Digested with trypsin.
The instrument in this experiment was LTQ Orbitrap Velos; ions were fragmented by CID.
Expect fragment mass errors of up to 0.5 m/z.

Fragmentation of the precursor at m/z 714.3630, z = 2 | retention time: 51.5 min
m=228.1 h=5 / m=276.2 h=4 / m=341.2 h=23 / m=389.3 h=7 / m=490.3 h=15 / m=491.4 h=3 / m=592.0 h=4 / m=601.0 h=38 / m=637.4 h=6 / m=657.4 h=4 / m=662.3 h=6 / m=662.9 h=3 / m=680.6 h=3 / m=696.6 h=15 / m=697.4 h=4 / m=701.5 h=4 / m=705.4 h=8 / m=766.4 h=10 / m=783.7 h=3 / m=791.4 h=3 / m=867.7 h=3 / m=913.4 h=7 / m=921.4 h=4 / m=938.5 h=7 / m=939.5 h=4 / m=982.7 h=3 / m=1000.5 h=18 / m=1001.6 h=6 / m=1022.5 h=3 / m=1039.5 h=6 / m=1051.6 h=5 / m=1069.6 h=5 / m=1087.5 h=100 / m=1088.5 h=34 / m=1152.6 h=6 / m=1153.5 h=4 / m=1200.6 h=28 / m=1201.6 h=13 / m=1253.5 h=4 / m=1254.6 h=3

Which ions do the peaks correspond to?
y2 +TR at 276.2; y3 +L at 389.3; y4 +T at 490.3; y5 +F at 637.4; y6 +E at 766.4; y7 +M(ox) at 913.4; y8 +S at 1000.5; y9 +S at 1087.5; y10 +I at 1200.6; y10++ at 601.0; y11++ +L at 657.4; b2 +NL at 228.1; b3 +I at 341.2; b6 +SSM(ox) at 662.3; b7 +E at 791.4; b8 +F at 938.5; b9 +T at 1039.5; b10 +L at 1152.6; b11 +T at 1253.5; y9-H2O at 1069.6; b8-NH3 at 921.4; b9-NH3 at 1022.5; parent-H2O++ at 705.4; y4 isotope at 491.4; b8 isotope at 939.5; y8 isotope at 1001.6; y9 isotope at 1088.5; b10 isotope at 1153.5; y10 isotope at 1201.6; b11 isotope at 1254.6

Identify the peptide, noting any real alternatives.
1) NLISSM(ox)EFTLTR, 99%